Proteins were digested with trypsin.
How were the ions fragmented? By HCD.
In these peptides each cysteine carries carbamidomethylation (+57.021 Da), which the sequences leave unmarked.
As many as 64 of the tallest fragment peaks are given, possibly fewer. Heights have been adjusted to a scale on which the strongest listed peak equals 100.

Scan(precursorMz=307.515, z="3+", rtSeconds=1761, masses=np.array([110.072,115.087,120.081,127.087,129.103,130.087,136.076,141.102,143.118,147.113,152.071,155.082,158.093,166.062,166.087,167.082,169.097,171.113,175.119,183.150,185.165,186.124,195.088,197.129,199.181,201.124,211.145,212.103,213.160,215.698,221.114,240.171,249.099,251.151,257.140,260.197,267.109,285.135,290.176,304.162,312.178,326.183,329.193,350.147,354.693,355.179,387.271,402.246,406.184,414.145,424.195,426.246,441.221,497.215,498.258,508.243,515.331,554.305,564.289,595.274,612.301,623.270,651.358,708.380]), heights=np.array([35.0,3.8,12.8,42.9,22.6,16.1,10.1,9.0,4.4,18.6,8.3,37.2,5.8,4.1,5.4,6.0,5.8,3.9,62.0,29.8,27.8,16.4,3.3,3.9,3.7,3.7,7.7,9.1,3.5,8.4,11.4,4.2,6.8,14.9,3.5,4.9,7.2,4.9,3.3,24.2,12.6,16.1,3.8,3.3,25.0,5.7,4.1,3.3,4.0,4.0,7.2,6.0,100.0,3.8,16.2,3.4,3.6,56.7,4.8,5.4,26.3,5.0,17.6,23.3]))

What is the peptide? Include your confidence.
- VLGPIHER (prob. 99%)

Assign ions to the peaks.
y3	441.22
y1	175.12
y4	554.31
GP-28 internal	127.09
GP internal	155.08
immonium H	110.07
PI-28 internal	183.15
a2	185.17
y6^2	354.69
y2	304.16
y6	708.38
y5	651.36
y5^2	326.18
IH internal	251.15
y3^2	221.11
PI internal	211.15
HE internal	267.11
y3-17	424.20
HE-18 internal	249.10
y1-17	158.09
LG-28 internal	143.12
LG internal	171.11
b2	213.16

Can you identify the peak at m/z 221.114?
At m/z 221.114 the ion is y3^2, which denotes the last 3 residues (HER), charge 2+.

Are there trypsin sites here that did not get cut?
Zero missed sites.